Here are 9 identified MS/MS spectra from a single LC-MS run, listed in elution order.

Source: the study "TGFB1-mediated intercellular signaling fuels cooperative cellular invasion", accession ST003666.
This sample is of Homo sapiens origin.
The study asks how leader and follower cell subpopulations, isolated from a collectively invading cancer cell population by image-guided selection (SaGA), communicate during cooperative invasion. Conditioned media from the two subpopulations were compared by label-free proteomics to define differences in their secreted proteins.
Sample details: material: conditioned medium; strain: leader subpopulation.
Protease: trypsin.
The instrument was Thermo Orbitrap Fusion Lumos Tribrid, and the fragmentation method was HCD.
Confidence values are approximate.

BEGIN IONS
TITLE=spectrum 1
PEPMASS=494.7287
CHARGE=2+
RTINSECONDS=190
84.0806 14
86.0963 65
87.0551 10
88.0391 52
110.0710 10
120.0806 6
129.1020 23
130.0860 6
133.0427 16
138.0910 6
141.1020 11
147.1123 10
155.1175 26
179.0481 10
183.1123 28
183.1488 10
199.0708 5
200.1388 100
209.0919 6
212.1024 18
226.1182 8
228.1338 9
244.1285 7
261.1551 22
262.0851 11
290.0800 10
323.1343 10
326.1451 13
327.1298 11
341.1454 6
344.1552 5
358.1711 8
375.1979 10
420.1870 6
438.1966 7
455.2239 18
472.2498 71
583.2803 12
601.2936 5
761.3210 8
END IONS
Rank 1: NLC[+57.0215]EPNNK 99%
Assigned peaks:
| m/z | ion |
|---|---|
| 84.0806 | K-NH3 immonium |
| 86.0963 | L/I immonium |
| 87.0551 | a1 |
| 129.1020 | y1-H2O |
| 130.0860 | y1-NH3 |
| 133.0427 | C(cam) immonium |
| 147.1123 | y1 |
| 200.1388 | a2 |
| 212.1024 | internal PN |
| 228.1338 | b2 |
| 244.1285 | y2-NH3 |
| 261.1551 | y2 |
| 262.0851 | internal C[+57.0215]E-CO |
| 290.0800 | internal C[+57.0215]E |
| 323.1343 | internal EPN-H2O |
| 326.1451 | internal PNN |
| 341.1454 | internal EPN |
| 358.1711 | y3-NH3 |
| 375.1979 | y3 |
| 455.2239 | y4-NH3 |
| 472.2498 | y4 |
| 583.2803 | y5-H2O |
| 601.2936 | y5 |
| 761.3210 | y6 |

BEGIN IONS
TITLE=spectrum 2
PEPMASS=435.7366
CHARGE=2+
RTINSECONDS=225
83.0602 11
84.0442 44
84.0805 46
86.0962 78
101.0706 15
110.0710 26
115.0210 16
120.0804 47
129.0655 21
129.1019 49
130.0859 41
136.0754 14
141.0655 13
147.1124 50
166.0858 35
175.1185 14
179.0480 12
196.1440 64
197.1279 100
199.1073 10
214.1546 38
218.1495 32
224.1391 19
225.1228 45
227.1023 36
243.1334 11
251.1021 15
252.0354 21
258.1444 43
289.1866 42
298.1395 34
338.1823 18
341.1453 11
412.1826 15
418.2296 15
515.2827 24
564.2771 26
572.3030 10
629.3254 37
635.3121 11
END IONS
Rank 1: QLGGPEAAK 99%
Assigned peaks:
| m/z | ion |
|---|---|
| 84.0442 | E-H2O immonium |
| 84.0805 | K-NH3 immonium |
| 86.0962 | L/I immonium |
| 101.0706 | a1 |
| 129.1019 | y1-H2O |
| 130.0859 | y1-NH3 |
| 147.1124 | y1 |
| 199.1073 | internal PE-CO |
| 214.1546 | a2 |
| 218.1495 | y2 |
| 224.1391 | b2-H2O |
| 225.1228 | b2-NH3 |
| 227.1023 | internal PE |
| 258.1444 | y5++ |
| 289.1866 | y3 |
| 298.1395 | internal PEA |
| 338.1823 | b4-H2O |
| 341.1453 | internal GGPE |
| 418.2296 | y4 |
| 515.2827 | y5 |
| 564.2771 | b6-H2O |
| 572.3030 | y6 |
| 629.3254 | y7 |
| 635.3121 | b7-H2O |

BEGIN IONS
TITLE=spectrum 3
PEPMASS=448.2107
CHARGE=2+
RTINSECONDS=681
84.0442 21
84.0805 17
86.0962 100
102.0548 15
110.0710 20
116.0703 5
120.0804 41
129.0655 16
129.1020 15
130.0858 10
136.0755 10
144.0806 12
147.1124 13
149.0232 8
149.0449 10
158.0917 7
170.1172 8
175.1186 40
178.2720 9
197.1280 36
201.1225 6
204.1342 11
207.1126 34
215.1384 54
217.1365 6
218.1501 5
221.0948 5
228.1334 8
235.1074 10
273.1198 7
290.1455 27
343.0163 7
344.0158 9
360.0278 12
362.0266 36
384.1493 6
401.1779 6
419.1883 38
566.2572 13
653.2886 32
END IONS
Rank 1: EISFEDR 99%
Assigned peaks:
| m/z | ion |
|---|---|
| 84.0442 | E-H2O immonium |
| 86.0962 | L/I immonium |
| 102.0548 | a1 |
| 120.0804 | F immonium |
| 158.0917 | y1-NH3 |
| 175.1186 | y1 |
| 201.1225 | internal IS |
| 207.1126 | internal SF-CO |
| 215.1384 | a2 |
| 235.1074 | internal SF |
| 273.1198 | y2-NH3 |
| 290.1455 | y2 |
| 401.1779 | y3-H2O |
| 419.1883 | y3 |
| 566.2572 | y4 |
| 653.2886 | y5 |

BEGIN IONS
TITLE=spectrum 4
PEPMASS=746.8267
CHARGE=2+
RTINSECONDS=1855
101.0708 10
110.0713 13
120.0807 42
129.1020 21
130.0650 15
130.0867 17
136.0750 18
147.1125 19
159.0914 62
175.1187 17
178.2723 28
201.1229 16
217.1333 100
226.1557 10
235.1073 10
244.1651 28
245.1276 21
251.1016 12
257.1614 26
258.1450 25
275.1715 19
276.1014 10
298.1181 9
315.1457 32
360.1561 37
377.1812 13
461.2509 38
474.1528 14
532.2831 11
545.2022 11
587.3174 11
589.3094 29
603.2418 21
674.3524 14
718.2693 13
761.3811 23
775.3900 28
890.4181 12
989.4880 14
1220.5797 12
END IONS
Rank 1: PFDQDDWGAWQK 99%
Assigned peaks:
| m/z | ion |
|---|---|
| 101.0708 | Q immonium |
| 120.0807 | F immonium |
| 129.1020 | y1-H2O |
| 130.0867 | y1-NH3 |
| 147.1125 | y1 |
| 159.0914 | W immonium |
| 217.1333 | a2 |
| 245.1276 | b2 |
| 257.1614 | y2-H2O |
| 258.1450 | y2-NH3 |
| 275.1715 | y2 |
| 315.1457 | internal WQ |
| 360.1561 | b3 |
| 461.2509 | y3 |
| 532.2831 | y4 |
| 545.2022 | internal QDDW |
| 589.3094 | y5 |
| 603.2418 | b5 |
| 718.2693 | b6 |
| 775.3900 | y6 |
| 890.4181 | y7 |

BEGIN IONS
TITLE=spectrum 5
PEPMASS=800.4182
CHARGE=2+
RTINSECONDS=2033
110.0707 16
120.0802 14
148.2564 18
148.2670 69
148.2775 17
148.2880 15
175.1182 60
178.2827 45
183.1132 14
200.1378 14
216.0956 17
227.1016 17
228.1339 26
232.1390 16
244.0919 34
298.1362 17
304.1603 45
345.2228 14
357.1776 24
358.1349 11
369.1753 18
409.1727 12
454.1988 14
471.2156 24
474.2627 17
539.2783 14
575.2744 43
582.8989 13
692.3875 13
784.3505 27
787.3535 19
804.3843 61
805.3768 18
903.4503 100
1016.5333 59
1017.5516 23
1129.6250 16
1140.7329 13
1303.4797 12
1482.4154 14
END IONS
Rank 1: INENLIVNTDELGR 99%
Assigned peaks:
| m/z | ion |
|---|---|
| 175.1182 | y1 |
| 200.1378 | a2 |
| 216.0956 | internal NT |
| 228.1339 | b2 |
| 232.1390 | y2 |
| 244.0919 | internal NE |
| 345.2228 | y3 |
| 357.1776 | b3 |
| 358.1349 | internal NEN |
| 454.1988 | b4-NH3 |
| 471.2156 | b4 |
| 474.2627 | y4 |
| 787.3535 | y7-NH3 |
| 804.3843 | y7 |
| 903.4503 | y8 |
| 1016.5333 | y9 |
| 1129.6250 | y10 |

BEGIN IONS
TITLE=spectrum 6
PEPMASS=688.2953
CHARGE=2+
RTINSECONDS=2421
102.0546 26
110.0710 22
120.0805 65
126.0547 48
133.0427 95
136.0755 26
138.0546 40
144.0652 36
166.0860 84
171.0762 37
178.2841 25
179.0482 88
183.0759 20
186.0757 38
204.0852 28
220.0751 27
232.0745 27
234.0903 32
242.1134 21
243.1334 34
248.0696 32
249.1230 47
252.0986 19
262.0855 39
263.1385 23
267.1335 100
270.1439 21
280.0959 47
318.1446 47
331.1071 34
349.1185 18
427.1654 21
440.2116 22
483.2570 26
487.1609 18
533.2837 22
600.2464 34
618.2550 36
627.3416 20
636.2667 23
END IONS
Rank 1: C[+57.0215]STSSLLEAC[+57.0215]TF 99%
Assigned peaks:
| m/z | ion |
|---|---|
| 102.0546 | E immonium |
| 120.0805 | F immonium |
| 133.0427 | a1 |
| 166.0860 | y1 |
| 220.0751 | a2 |
| 248.0696 | b2 |
| 249.1230 | y2-H2O |
| 267.1335 | y2 |
| 331.1071 | b3-H2O |
| 349.1185 | b3 |
| 427.1654 | y3 |
| 618.2550 | b6-H2O |
| 636.2667 | b6 |

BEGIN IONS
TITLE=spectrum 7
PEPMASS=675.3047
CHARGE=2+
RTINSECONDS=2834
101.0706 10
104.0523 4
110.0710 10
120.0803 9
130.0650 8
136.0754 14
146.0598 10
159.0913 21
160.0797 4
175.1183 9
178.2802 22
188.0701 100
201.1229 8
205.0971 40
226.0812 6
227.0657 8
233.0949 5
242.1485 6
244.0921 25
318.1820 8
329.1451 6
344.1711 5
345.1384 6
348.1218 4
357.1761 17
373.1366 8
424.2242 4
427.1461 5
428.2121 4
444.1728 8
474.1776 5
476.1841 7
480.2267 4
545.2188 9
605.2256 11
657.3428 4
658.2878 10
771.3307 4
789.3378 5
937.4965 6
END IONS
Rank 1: MTDQEAIQDLW 99%
Assigned peaks:
| m/z | ion |
|---|---|
| 101.0706 | Q immonium |
| 104.0523 | M immonium |
| 159.0913 | W immonium |
| 205.0971 | y1 |
| 233.0949 | b2 |
| 318.1820 | y2 |
| 329.1451 | internal QEA |
| 345.1384 | internal TDQ |
| 348.1218 | b3 |
| 357.1761 | internal IQD |
| 373.1366 | internal DQE |
| 428.2121 | internal AIQD |
| 444.1728 | internal DQEA |
| 476.1841 | b4 |
| 605.2256 | b5 |
| 771.3307 | b7-H2O |
| 789.3378 | b7 |

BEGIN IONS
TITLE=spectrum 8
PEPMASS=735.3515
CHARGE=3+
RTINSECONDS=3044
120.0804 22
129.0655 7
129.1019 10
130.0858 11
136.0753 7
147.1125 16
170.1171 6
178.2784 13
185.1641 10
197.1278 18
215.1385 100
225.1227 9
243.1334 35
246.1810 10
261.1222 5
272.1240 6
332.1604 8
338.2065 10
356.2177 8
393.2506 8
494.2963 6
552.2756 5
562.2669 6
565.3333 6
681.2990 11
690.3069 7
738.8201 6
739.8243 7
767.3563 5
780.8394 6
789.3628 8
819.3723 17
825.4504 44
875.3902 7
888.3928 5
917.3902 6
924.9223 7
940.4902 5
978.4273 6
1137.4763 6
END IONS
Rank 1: EILVGDVGQTVDDPYATFVK, carrying a calcium ion in place of two protons (+37.947 Da) at an undetermined site 90%
Assigned peaks:
| m/z | ion |
|---|---|
| 120.0804 | F immonium |
| 129.1019 | y1-H2O |
| 130.0858 | y1-NH3 |
| 136.0753 | Y immonium |
| 147.1125 | y1 |
| 197.1278 | y3++ |
| 215.1385 | a2 |
| 225.1227 | b2-H2O |
| 243.1334 | b2 |
| 246.1810 | y2 |
| 261.1222 | internal PY |
| 272.1240 | internal VGD |
| 332.1604 | internal PYA |
| 338.2065 | b3-H2O |
| 356.2177 | b3 |
| 393.2506 | y3 |
| 494.2963 | y4 |
| 565.3333 | y5 |
| 739.8243 | y13++ |
| 780.8394 | y14-NH3++ |
| 789.3628 | y14++ |
| 825.4504 | y7 |
| 875.3902 | y16++ |
| 924.9223 | y17++ |
| 978.4273 | y8 |

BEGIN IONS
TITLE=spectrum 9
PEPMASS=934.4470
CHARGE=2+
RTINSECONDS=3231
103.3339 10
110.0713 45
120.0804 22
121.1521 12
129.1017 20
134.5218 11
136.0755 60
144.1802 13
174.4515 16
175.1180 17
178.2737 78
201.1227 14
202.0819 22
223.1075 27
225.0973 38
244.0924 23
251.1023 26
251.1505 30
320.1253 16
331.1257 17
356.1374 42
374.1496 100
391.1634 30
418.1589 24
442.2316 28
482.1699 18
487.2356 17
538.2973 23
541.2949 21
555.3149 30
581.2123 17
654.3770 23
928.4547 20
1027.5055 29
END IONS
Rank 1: YSSNEFIVEVNVLHSM 90%
Assigned peaks:
| m/z | ion |
|---|---|
| 110.0713 | H immonium |
| 120.0804 | F immonium |
| 136.0755 | Y immonium |
| 202.0819 | internal SN |
| 223.1075 | a2 |
| 225.0973 | internal HS |
| 244.0924 | internal NE |
| 251.1023 | b2 |
| 251.1505 | internal LH |
| 320.1253 | b3-H2O |
| 331.1257 | internal SNE |
| 356.1374 | y3-H2O |
| 374.1496 | y3 |
| 391.1634 | internal NEF |
| 418.1589 | internal SSNE |
| 442.2316 | internal VEVN |
| 487.2356 | y4 |
| 581.2123 | b5 |
| 928.4547 | y8 |
| 1027.5055 | y9 |